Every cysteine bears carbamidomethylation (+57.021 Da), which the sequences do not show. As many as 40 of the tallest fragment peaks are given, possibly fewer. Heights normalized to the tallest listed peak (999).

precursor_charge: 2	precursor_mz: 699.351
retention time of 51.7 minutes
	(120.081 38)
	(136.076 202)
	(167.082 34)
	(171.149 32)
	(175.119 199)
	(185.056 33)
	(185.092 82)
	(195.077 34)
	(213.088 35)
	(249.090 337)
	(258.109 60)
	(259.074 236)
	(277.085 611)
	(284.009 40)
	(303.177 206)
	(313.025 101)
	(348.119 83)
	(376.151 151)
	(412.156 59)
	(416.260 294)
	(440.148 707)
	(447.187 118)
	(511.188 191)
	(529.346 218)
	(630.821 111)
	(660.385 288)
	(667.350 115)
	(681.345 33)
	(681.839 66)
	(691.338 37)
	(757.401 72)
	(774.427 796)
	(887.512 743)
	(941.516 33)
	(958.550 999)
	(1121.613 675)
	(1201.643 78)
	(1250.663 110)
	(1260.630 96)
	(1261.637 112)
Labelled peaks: 136.076 immonium Y, 175.119 y1+, 213.088 b2-CH4SO+, 249.090 a2+, 259.074 b2-H2O+, 277.085 b2+, 303.177 y2+, 376.151 b3-CH4SO+, 412.156 a3+, 416.260 y3+, 440.148 b3+, 447.187 b4-CH4SO+, 511.188 b4+, 529.346 y4+, 660.385 y5+, 667.350 precursor-CH4SO++, 757.401 y6-NH3+, 774.427 y6+, 887.512 y7+, 941.516 y8-NH3+, 958.550 y8+, 1121.613 y9+, 1250.663 y10+
Rank 1: M(+15.99)EYALNMLLQR
Conf.: confident, 99%
PTMs: oxidation on M1; Matched intensity: 87%; Precursor neutral mass: 1396.687 Da; Residues whose order the peaks leave open: none

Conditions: Sample source (organism): Homo sapiens. The protein sample was treated with trypsin for digestion. Ions fragmented via HCD.